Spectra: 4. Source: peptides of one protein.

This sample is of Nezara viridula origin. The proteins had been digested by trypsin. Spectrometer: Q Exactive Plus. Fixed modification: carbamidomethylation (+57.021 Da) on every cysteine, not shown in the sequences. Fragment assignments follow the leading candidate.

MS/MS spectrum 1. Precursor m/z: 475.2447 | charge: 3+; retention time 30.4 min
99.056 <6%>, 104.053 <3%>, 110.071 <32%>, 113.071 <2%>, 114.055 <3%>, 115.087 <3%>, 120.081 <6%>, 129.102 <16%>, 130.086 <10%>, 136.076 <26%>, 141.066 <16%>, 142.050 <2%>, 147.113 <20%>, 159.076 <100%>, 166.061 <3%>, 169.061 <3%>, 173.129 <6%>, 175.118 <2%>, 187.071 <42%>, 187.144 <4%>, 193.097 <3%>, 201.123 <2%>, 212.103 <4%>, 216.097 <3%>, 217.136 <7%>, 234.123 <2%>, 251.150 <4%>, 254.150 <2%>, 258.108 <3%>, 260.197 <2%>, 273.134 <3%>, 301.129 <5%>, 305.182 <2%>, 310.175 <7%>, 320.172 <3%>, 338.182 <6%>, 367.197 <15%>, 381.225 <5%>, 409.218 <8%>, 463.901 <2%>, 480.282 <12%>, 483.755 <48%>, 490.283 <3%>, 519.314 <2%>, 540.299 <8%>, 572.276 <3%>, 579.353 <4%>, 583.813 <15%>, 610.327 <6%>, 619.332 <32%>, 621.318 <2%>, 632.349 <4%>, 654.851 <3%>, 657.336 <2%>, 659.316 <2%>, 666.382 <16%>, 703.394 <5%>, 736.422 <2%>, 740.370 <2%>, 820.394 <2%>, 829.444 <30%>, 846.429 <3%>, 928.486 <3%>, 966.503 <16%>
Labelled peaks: 147.113: y1, 310.175: y2, 367.197: y3, 480.282: y4, 579.353: y5, 666.382: y6, 829.444: y7, 966.503: y8, 483.755: y8 2+, 540.299: y9 2+, 583.813: y10 2+, 619.332: y11 2+, 654.851: y12 2+, 187.071: b2, 258.108: b3, 129.102: y1-H2O, 130.086: y1-NH3, 610.327: y11-H2O 2+, 169.061: b2-H2O, 159.076: a2, 173.129: int. SI-CO, 201.123: int. SI, 251.150: int. IH, 273.134: int. HY-CO, 301.129: int. HY, 320.172: int. SIH-H2O, 338.182: int. SIH, 409.218: int. ASIH, 110.071: H immonium, 136.076: Y immonium
First choice: DAASIHYSVLGYK
Reliability: very high

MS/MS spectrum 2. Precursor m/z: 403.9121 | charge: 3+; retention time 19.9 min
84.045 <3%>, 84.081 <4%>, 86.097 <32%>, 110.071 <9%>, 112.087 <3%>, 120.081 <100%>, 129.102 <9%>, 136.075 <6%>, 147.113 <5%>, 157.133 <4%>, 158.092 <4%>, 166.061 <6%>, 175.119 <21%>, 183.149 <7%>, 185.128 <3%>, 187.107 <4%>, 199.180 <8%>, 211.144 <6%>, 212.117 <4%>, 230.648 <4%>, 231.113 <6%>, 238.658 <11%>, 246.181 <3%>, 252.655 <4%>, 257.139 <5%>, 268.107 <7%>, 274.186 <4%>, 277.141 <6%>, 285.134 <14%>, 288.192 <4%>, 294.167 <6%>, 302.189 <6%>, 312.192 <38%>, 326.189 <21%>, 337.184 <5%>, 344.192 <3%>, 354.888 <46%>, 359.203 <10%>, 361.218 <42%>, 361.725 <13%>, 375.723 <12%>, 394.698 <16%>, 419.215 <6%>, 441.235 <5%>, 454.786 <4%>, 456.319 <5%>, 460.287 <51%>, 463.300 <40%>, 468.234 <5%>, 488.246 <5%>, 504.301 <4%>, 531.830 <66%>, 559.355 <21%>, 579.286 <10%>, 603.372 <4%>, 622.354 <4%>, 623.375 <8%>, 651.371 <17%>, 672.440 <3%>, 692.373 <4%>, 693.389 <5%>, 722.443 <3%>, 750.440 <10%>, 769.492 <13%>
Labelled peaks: 175.119: y1, 274.186: y2, 361.218: y3, 460.287: y4, 230.648: y4 2+, 559.355: y5, 672.440: y6, 769.492: y7, 463.300: y8 2+, 531.830: y9 2+, 354.888: y9 3+, 285.134: b2, 441.235: b3, 651.371: b5, 326.189: b5 2+, 750.440: b6, 375.723: b6 2+, 158.092: y1-NH3, 344.192: y3-NH3, 454.786: y8-NH3 2+, 212.117: b3-H2O 2+, 257.139: a2, 623.375: a5, 722.443: a6, 183.149: int. PI-CO, 187.107: int. VS, 211.144: int. PI, 294.167: int. HR, 504.301: int. HRPI, 86.097: L/I immonium, 110.071: H immonium, 112.087: R-NH3 immonium, 120.081: F immonium
First choice: FHRPIVVSVR
Reliability: very high

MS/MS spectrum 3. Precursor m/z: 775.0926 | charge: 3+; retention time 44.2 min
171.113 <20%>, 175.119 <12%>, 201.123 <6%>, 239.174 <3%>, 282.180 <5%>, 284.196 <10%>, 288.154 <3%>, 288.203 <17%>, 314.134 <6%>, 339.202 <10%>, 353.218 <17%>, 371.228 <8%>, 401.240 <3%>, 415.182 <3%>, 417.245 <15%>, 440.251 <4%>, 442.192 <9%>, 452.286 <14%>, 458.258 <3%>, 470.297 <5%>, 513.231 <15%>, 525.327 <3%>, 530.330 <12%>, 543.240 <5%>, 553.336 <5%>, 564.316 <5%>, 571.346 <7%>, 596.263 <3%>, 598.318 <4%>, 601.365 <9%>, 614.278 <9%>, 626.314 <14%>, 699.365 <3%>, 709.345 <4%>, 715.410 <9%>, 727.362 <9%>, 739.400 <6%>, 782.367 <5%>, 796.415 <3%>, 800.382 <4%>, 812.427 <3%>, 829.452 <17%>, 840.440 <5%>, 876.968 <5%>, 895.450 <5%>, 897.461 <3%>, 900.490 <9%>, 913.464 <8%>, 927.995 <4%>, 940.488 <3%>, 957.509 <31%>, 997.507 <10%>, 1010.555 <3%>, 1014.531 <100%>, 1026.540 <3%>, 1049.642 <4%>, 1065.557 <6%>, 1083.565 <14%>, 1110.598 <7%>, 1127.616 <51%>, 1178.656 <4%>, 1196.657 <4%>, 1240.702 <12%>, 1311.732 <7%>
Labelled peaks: 175.119: y1, 288.203: y2, 417.245: y3, 530.330: y4, 601.365: y5, 715.410: y6, 829.452: y7, 900.490: y8, 957.509: y9, 1014.531: y10, 1127.616: y11, 564.316: y11 2+, 1240.702: y12, 1311.732: y13, 876.968: y17 2+, 171.113: b2, 284.196: b3, 371.228: b4, 470.297: b5, 571.346: b6, 1083.565: b11, 1196.657: b12, 812.427: y7-NH3, 940.488: y9-NH3, 997.507: y10-NH3, 1110.598: y11-NH3, 353.218: b4-H2O, 452.286: b5-H2O, 553.336: b6-H2O, 1065.557: b11-H2O, 201.123: int. IS, 288.154: int. SVT, 314.134: int. PTD, 401.240: int. ISVT, 415.182: int. TPTD, 442.192: int. PTDQ, 513.231: int. PTDQA, 626.314: int. PTDQAI
First choice: AVISVTPTDQAIIGGANNAIEIR
Reliability: very high

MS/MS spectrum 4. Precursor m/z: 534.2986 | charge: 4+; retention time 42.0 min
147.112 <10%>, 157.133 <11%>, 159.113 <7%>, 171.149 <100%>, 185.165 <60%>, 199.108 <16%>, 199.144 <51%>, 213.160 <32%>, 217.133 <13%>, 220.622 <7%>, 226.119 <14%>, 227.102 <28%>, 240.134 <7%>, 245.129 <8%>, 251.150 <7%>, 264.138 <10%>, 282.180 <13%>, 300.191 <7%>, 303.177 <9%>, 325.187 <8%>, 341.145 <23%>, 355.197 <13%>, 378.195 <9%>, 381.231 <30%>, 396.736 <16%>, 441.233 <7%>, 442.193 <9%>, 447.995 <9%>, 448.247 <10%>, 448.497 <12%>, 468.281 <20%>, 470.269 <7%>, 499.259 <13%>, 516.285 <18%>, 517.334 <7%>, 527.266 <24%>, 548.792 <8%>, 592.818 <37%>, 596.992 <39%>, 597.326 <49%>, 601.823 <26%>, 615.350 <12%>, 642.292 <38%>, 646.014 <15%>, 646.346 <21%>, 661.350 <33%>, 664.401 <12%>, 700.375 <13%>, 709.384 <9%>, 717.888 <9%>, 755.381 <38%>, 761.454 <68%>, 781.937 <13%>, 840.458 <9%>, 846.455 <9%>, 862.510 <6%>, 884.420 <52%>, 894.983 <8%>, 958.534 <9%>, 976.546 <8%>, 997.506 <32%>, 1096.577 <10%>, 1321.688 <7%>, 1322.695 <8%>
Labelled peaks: 303.177: y2, 220.622: y3 2+, 527.266: y4, 264.138: y4 2+, 642.292: y5, 755.381: y6, 378.195: y6 2+, 884.420: y7, 997.506: y8, 499.259: y8 2+, 1096.577: y9, 548.792: y9 2+, 1321.688: y11, 661.350: y11 2+, 441.233: y11 3+, 717.888: y12 2+, 781.937: y13 2+, 846.455: y14 2+, 894.983: y15 2+, 596.992: y15 3+, 447.995: y15 4+, 646.014: y16 3+, 199.144: b2, 709.384: y12-NH3 2+, 171.149: a2, 185.165: int. VL-CO, 199.108: int. PE-CO, 213.160: int. VL, 217.133: int. FP-CO, 226.119: int. PQ, 227.102: int. PE, 245.129: int. FP, 325.187: int. PQV, 355.197: int. PEK, 468.281: int. PEKL, 448.247: y15 4+ 13C, 448.497: y15 4+ 13C2, 597.326: y15 3+ 13C, 646.346: y16 3+ 13C, 1322.695: y11 13C
First choice: VVFPEKLPQVLEIDSHQR
Reliability: very high

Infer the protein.
Dolichyl-diphosphooligosaccharide--protein glycosyltransferase subunit 2 (NEZAVI_LOCUS12781, A0A9P0HLS2).

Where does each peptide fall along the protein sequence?
DAASIHYSVLGYK (52-64), FHRPIVVSVR (271-280), AVISVTPTDQAIIGGANNAIEIR (352-374), VVFPEKLPQVLEIDSHQR (403-420).

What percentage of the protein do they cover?
The coverage comes to 64 of 635 residues, or 10%.